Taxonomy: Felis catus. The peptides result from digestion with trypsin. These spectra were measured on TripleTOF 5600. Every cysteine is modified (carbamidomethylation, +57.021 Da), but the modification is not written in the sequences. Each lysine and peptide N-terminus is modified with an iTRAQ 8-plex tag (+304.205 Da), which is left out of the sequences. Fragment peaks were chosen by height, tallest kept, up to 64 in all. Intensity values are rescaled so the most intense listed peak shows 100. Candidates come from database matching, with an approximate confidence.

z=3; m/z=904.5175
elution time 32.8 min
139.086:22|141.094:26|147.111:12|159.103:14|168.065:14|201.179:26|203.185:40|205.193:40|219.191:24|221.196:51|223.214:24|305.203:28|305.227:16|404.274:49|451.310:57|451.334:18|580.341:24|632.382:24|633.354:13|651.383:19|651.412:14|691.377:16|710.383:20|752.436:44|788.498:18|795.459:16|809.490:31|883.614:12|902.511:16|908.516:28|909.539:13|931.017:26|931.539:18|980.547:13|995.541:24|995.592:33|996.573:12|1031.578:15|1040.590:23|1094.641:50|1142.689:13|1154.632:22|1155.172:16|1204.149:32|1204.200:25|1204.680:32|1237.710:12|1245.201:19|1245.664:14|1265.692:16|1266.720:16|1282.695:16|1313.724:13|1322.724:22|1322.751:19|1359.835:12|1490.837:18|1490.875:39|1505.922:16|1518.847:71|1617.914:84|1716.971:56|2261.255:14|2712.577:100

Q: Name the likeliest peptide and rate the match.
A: VLDRPGPPEGPVVVSGVTAEK
Estimated confidence: very strong
Could also be: none

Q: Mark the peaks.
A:
b1: 404.274
y1: 451.310
b3: 632.382
b9++: 633.354
y3: 651.383
b11++: 710.383
y4: 752.436
b4: 788.498
b15++: 902.511
y6: 908.516
b16++: 931.017
b17++: 980.547
y7: 995.541
y18-H2O++: 1031.578
y18++: 1040.590
y8: 1094.641
y20++: 1154.632
a9: 1237.710
b9: 1265.692
b10: 1322.724
a12: 1490.837
b12: 1518.847
b13: 1617.914
b14: 1716.971
b20: 2261.255

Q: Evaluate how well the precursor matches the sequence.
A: Calculated m/z 904.5232 implies an error of -6.3 ppm.

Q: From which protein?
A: Titin (TTN, A0ABI8A553), residues 24776 to 24796.

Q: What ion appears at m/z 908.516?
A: The ion observed at m/z 908.516 is y6. It represents the last 6 residues (GVTAEK), charge 1+.

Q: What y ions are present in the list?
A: y1, y3, y4, y6, y7, y8, y18 and y20.